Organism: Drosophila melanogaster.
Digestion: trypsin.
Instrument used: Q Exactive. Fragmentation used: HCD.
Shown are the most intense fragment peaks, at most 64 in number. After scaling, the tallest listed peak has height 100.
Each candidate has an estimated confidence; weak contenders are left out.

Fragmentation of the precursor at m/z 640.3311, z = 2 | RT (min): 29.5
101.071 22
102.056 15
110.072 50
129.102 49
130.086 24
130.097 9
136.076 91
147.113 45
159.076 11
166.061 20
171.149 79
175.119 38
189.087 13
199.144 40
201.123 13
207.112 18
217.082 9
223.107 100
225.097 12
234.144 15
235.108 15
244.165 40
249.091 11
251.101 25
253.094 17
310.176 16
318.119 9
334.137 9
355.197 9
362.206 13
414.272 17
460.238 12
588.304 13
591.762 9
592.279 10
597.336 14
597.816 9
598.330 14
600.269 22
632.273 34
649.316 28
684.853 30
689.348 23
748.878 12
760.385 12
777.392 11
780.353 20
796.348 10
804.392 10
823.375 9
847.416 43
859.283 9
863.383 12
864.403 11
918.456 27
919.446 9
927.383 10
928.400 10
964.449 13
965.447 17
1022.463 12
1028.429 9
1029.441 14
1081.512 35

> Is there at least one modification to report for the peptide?
Modifications to report: none.

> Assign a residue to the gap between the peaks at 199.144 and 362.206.
The separation is 163.062, consistent with tyrosine (Y) at residue mass 163.063.

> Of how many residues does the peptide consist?
13 amino acid residues.

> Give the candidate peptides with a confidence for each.
- VVYASATGASEPK (99%)

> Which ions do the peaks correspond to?
102.056,immonium E
129.102,y1-H2O
130.086,y1-NH3
136.076,immonium Y
147.113,y1
171.149,a2
199.144,b2
244.165,y2
355.197,y3-H2O
362.206,b3
460.238,y4
588.304,y6
689.348,y7
760.385,y8
847.416,y9
918.456,y10
1081.512,y11

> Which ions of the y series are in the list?
y1, y2, y4, y6, y7, y8, y9, y10 and y11.

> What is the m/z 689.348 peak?
It is y7 at m/z 689.348: the last 7 residues (TGASEPK), charge 1+.